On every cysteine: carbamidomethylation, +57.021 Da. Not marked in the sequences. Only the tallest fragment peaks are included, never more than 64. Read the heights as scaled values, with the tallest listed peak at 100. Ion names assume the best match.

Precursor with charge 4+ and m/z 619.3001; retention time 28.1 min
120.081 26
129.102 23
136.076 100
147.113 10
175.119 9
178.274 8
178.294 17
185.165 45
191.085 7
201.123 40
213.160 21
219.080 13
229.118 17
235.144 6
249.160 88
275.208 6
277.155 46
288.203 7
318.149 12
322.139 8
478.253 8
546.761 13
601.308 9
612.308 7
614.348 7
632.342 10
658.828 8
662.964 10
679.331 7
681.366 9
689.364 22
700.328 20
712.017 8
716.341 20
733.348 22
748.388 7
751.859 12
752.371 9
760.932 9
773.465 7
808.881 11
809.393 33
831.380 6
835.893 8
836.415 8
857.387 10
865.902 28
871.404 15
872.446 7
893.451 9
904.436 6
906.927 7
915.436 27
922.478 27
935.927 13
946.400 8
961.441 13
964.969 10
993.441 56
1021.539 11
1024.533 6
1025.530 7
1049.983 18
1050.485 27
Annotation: y1+ +K = 147.113, y2+ +K = 275.208, y5+ +PEM = 632.342, y6+ +G = 689.364, y8+ +GF = 893.451, y12++ = 700.328, y14++ +DR = 835.893, y15++ +A = 871.404, y16++ +E = 935.927, y17++ +D = 993.441, y18++ +L = 1049.983, y19+++ +V = 733.348, b2+ +YL = 277.155, y1-H2O+ = 129.102, b17-H2O++ = 961.441, a2+ = 249.160, int LV-CO = 185.165, int LD-CO = 201.123, int LV = 213.160, int LD = 229.118, F immonium = 120.081, Y immonium = 136.076, y18++ 13C = 1050.485
Peptide matches:
1. YLVLDEADRMLDM[Oxidation]GFGPEMKK 65%
2. YLVLDEADRM[Oxidation]LDMGFGPEMKK 30%
These differ only in where the modification sits.
Organism: Mus musculus

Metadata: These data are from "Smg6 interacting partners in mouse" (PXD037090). The sample was taken from Mus musculus. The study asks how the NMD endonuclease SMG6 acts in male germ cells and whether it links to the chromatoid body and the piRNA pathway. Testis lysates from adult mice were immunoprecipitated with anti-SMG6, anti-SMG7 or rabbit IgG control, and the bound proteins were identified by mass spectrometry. Conditions of this sample: material: chromatoid body from testis; genotype: control (Smg6 floxed, Ngn3-Cre negative); extract: DDX4 immunoprecipitation (chromatoid body isolation). Proteolytic enzyme: trypsin. For these measurements the instrument was LTQ Orbitrap Elite and fragmentation was done by HCD.